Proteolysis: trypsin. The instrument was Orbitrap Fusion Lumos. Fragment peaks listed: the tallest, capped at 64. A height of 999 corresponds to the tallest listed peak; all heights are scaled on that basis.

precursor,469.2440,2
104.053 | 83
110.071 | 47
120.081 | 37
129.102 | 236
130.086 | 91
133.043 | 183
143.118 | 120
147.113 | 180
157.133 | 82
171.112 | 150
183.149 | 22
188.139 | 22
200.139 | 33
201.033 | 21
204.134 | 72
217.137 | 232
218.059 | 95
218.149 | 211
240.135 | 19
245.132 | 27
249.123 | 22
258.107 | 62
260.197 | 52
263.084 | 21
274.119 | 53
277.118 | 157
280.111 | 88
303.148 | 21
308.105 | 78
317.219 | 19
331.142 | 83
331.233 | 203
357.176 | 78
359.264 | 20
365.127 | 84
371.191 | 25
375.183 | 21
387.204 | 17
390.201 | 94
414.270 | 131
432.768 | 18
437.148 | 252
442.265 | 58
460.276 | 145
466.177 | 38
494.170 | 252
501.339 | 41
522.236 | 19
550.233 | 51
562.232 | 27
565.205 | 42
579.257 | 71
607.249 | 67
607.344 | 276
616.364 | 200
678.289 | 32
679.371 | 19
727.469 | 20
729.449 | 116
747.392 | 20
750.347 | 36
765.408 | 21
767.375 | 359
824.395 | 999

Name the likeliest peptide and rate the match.
LGC[+57.0215]FEIAK, firm, 99%

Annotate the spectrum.
120.081 -> immonium F | 129.102 -> y(1)-H2O | 130.086 -> y(1)-NH3 | 133.043 -> immonium C(cam) | 143.118 -> a(2) | 147.113 -> y(1) | 171.112 -> b(2) | 200.139 -> y(2)-H2O | 218.059 -> internal GC[+57.0215] | 218.149 -> y(2) | 249.123 -> internal FE-CO | 277.118 -> internal FE | 280.111 -> internal C[+57.0215]F-CO | 303.148 -> a(3) | 308.105 -> internal C[+57.0215]F | 331.142 -> b(3) | 331.233 -> y(3) | 365.127 -> internal GC[+57.0215]F | 375.183 -> y(6)-H2O++ | 390.201 -> internal FEI | 437.148 -> internal C[+57.0215]FE | 442.265 -> y(4)-H2O | 460.276 -> y(4) | 494.170 -> internal GC[+57.0215]FE | 550.233 -> internal C[+57.0215]FEI | 579.257 -> a(5) | 607.249 -> b(5) | 607.344 -> y(5) | 750.347 -> y(6)-NH3 | 767.375 -> y(6) | 824.395 -> y(7)

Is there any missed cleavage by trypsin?
It has none.